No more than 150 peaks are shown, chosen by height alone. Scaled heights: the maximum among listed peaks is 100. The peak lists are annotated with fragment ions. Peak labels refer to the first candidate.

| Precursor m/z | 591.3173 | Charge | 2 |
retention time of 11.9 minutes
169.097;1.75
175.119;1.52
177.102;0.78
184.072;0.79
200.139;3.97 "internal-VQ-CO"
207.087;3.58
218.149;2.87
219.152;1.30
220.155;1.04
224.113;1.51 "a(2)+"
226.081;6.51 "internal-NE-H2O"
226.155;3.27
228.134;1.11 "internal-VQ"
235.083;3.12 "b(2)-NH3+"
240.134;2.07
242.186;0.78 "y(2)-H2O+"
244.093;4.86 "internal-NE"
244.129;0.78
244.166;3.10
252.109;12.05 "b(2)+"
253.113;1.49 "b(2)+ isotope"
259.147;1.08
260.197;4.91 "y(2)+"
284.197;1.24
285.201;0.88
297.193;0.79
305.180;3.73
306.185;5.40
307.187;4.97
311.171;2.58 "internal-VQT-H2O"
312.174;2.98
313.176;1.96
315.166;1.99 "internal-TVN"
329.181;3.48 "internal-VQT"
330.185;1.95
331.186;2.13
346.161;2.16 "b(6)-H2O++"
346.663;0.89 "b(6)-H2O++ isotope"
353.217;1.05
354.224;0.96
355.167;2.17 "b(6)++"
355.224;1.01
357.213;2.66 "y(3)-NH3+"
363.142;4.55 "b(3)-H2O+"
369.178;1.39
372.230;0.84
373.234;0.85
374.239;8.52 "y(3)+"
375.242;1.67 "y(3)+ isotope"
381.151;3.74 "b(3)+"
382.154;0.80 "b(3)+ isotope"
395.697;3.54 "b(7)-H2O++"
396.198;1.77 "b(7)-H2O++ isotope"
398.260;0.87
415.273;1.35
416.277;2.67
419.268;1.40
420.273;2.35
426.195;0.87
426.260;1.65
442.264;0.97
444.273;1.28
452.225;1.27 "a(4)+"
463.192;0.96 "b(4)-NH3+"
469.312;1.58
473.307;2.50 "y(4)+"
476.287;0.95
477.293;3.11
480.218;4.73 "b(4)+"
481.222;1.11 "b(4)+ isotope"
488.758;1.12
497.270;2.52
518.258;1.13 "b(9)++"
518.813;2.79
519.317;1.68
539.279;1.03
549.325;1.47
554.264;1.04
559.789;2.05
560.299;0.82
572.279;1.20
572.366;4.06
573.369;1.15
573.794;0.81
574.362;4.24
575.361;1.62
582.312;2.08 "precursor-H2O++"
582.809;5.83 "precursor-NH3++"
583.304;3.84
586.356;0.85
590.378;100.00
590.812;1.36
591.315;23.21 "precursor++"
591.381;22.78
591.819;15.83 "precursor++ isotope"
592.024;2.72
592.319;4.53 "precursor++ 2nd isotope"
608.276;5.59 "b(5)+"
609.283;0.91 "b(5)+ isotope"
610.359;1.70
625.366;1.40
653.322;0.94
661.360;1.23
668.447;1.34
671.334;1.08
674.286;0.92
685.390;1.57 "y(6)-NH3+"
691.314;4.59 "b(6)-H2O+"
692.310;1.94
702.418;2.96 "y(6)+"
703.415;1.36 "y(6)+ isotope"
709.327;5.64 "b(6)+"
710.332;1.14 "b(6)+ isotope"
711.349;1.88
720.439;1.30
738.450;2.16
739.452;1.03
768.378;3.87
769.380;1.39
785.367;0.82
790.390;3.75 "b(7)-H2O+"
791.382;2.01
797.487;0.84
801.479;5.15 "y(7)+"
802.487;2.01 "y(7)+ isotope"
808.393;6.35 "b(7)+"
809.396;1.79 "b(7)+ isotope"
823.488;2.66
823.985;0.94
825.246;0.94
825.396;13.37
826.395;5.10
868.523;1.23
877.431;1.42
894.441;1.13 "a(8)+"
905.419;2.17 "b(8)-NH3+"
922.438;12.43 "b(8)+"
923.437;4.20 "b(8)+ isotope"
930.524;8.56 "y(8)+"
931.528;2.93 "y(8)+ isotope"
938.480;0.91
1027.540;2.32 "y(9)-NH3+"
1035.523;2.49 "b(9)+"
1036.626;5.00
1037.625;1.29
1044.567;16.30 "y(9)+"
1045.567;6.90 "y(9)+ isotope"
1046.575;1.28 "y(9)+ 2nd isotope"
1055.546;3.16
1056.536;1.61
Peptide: HNEVQTVNIK
ID confidence: high, 99%
Next best: n/a
Modifications: none
Precursor mass error: +0.0 ppm
Explained intensity: 45%
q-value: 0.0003
Observed mass: 1180.620 Da
Order not shown by the fragments: none

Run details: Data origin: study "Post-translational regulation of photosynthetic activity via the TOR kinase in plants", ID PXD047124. Species of origin: Nicotiana benthamiana. Experimental condition: material: leaf; treatment: vehicle (DMSO). Digestion enzyme: trypsin. Instrument: Q Exactive (fragmentation by HCD).